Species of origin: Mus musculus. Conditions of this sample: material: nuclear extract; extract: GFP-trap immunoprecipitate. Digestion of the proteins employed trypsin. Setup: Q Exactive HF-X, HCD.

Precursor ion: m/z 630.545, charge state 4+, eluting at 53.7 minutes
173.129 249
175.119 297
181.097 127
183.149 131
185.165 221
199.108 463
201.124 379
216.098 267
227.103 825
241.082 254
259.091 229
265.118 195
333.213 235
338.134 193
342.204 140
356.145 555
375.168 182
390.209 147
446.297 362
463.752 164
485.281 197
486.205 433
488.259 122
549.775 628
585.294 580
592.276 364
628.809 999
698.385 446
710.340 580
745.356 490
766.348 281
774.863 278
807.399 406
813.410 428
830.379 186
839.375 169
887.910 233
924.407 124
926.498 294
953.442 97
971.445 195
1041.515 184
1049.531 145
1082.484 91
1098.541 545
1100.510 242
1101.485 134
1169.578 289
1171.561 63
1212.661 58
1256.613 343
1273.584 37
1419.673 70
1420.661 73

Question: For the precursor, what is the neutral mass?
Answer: Applying (m/z − 1.00728) × 4 yields 2518.151 Da.

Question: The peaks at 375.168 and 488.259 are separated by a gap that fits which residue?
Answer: Observed difference: 113.091. Matching residue: leucine or isoleucine (L/I). Residue mass: 113.084.

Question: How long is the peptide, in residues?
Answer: Residues: 22.

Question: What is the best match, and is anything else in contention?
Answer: MKDLQEPEEYSAGDLDHDLSVK
Assignment confidence: very strong

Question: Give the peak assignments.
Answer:
| m/z | ion |
|---|---|
| 173.129 | internal LS-CO |
| 199.108 | internal EP-CO |
| 201.124 | internal LS |
| 216.098 | internal SAG |
| 227.103 | internal EP |
| 241.082 | internal EE-H2O |
| 259.091 | internal EE |
| 333.213 | y3 |
| 338.134 | internal EPE-H2O |
| 356.145 | internal EPE |
| 375.168 | b3 |
| 446.297 | y4 |
| 463.752 | y8++ |
| 488.259 | b4 |
| 549.775 | y10++ |
| 585.294 | y11++ |
| 592.276 | y16+++ |
| 628.809 | y12++ |
| 698.385 | y6 |
| 710.340 | y13++ |
| 745.356 | b6 |
| 766.348 | y14-NH3++ |
| 774.863 | y14++ |
| 813.410 | y7 |
| 830.379 | y15-H2O++ |
| 839.375 | y15++ |
| 887.910 | y16++ |
| 926.498 | y8 |
| 953.442 | b8-H2O |
| 971.445 | b8 |
| 1041.515 | y9 |
| 1082.484 | b9-H2O |
| 1098.541 | y10 |
| 1169.578 | y11 |
| 1256.613 | y12 |
| 1419.673 | y13 |

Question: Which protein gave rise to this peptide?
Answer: Protein Shroom2 (Shroom2, A2ALU4), residues 1280 to 1301.